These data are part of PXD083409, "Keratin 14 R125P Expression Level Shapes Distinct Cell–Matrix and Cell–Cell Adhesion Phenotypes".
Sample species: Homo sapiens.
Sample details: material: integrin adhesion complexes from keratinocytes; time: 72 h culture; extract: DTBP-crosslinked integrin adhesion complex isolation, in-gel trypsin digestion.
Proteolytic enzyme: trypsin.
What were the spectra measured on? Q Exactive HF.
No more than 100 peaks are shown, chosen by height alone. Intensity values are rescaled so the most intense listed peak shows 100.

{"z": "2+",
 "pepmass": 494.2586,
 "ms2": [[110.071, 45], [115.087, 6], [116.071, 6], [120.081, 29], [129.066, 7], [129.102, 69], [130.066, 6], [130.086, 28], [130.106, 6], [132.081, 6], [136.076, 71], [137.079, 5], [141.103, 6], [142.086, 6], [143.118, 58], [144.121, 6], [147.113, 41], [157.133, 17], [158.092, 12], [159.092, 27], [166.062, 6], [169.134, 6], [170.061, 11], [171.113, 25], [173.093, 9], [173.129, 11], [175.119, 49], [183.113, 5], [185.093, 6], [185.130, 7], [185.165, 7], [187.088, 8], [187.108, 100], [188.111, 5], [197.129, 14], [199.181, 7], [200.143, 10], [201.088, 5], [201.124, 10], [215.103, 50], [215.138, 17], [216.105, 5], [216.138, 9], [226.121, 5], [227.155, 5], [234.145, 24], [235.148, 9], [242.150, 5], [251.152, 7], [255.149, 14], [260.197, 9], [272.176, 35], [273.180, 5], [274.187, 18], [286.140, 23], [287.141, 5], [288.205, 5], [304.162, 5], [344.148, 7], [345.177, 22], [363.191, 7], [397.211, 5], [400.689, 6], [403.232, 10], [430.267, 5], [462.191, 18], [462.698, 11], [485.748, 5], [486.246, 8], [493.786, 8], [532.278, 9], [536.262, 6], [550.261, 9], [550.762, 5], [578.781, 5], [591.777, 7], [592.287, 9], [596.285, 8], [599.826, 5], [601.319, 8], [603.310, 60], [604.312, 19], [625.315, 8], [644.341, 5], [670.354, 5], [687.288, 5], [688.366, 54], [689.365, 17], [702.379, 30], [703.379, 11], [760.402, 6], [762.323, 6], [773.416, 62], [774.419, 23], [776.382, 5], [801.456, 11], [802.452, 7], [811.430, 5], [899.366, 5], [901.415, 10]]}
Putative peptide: DVAVAEEVR, 99%
Mods: none | Elemental formula: C41H70N12O16 | Precursor mass error: -0.6 ppm | Cleavages seen: 7 of 8 | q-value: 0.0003 | Protein match: Filamin-binding LIM protein 1 (FBLIM1, Q8WUP2) | Species: Homo sapiens | Neutral mass: 986.503 Da
Peak assignments:
175.119 y1
274.187 y2
403.232 y3
532.278 y4
603.310 y5
702.379 y6
773.416 y7
215.103 b2
286.140 b3
158.092 y1-NH3
187.108 a2
485.748 parent-NH3++
242.150 internal AVA
188.111 a2 13C
216.105 b2 13C
287.141 b3 13C
604.312 y5 13C
703.379 y6 13C
774.419 y7 13C